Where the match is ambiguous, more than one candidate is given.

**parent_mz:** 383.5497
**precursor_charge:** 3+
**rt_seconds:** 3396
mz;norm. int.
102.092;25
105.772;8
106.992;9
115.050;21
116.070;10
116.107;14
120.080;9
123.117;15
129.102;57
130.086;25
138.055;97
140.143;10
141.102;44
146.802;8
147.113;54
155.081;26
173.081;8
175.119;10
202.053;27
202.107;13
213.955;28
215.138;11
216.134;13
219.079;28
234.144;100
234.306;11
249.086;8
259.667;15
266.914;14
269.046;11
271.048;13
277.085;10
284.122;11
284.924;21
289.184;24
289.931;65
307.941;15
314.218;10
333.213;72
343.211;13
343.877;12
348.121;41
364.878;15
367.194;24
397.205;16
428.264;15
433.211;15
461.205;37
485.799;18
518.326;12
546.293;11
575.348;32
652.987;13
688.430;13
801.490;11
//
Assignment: AM[Oxidation]ELLK[GG]VSK (prob. 99%)
Monoisotopic mass: 1147.6271 Da | Cleavages seen: 7 of 8 | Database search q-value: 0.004 | Protein: Large ribosomal subunit protein eL36 (RPL36, Q9Y3U8) | Order taken from the database: A1-M2
Ion assignments:
y1: 147.113
y2: 234.144
y3: 333.213
y4: 575.348
y5: 688.430
b2: 219.079
b3: 348.121
b4: 461.205
y1-H2O: 129.102
y1-NH3: 130.086
y2-H2O: 216.134
b2-CH4SO: 155.081
b3-CH4SO: 284.122
b4-CH4SO: 397.205
a4: 433.211

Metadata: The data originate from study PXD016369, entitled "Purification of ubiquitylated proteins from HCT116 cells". The biological material was derived from Homo sapiens. Sample conditions: strain: HCT116; material: cells; health: colon carcinoma; treatment: untreated; dose: 0 M; time: 0 min; extract: di-Gly peptide enrichment of TUBE-captured ubiquitylated proteins. Proteins were proteolysed with trypsin. Acquisition instrument: Q Exactive.